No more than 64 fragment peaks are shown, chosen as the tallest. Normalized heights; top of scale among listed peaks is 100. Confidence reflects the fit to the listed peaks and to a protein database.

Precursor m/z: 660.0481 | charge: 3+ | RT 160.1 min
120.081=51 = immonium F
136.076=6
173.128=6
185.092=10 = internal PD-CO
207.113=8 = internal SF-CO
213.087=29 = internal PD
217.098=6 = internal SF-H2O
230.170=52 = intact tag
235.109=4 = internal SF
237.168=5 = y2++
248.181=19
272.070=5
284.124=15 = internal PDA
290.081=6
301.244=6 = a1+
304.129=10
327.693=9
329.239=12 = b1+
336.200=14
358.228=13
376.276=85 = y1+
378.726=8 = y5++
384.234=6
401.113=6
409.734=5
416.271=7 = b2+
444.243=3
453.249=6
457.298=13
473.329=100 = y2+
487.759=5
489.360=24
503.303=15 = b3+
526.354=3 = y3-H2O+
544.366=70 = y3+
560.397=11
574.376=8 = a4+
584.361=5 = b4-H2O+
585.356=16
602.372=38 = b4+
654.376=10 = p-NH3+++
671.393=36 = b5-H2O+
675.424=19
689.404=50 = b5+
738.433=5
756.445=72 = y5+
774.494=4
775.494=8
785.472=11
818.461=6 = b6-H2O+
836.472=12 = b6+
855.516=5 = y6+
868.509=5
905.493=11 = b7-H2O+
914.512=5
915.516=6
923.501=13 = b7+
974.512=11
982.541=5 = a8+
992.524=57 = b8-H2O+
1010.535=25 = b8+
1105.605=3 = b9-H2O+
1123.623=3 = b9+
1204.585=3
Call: (+229.16)-VSSVSFSSIVPDAPK(+229.16)
Confidence: almost certain
Other contenders: none close
Modified residues: a TMT 6/10/11-plex tag on the N-terminus and a TMT 6/10/11-plex tag on K15
Chemical formula: C84[13C]8H150N18[15N]2O27
Share of listed intensity explained: 77%
Bonds covered: 13 of 14
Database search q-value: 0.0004
Protein: Hemicentin-1 (HMCN1, Q96RW7)
Residues: 418-432
Organism: Homo sapiens
Neutral mass: 1977.122 Da
Residues the ladder does not order: P11-D12

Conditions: Organism(s): Homo sapiens. Conditions of this sample: material: lung tissue; clinical group: never-smoker lung adenocarcinoma without EGFR or ALK alteration; extract: tryptic peptides, high-pH reversed-phase fraction, global proteome; fraction: 13. Digestion enzyme: trypsin. Spectra were acquired by HCD fragmentation; the instrument was Q Exactive.